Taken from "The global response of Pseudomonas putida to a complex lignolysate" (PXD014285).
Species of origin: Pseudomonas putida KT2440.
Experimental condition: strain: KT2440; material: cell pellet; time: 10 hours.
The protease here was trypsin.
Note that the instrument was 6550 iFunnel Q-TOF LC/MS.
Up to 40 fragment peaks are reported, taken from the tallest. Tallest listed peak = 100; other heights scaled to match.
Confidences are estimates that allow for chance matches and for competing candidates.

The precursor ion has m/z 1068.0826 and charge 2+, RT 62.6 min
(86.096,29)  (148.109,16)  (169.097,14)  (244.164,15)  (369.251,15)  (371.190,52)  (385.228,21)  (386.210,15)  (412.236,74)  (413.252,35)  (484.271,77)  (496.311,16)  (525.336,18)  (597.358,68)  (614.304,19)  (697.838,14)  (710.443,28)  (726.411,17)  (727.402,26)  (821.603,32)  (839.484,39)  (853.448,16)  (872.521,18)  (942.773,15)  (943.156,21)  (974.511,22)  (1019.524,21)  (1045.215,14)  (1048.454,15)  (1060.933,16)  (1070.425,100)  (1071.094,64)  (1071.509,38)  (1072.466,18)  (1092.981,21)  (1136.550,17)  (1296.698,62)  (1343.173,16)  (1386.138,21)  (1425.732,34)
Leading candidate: DIAAIILEPVQGEGGFLPAPK
Estimated probability: 60%
Lower-ranked matches: DIAAIIIEPVQGEGGFLPAPK - 30%
These differ only by I and L, which have the same mass.
Neutral mass: 2134.151 Da
Annotation, taking the likeliest candidate:
86.096  immonium L/I
244.164  y_2
369.251  internal IAAI
371.190  b_4
484.271  b_5
525.336  y_5
597.358  b_6
710.443  b_7
839.484  b_8
1296.698  y_13
1425.732  y_14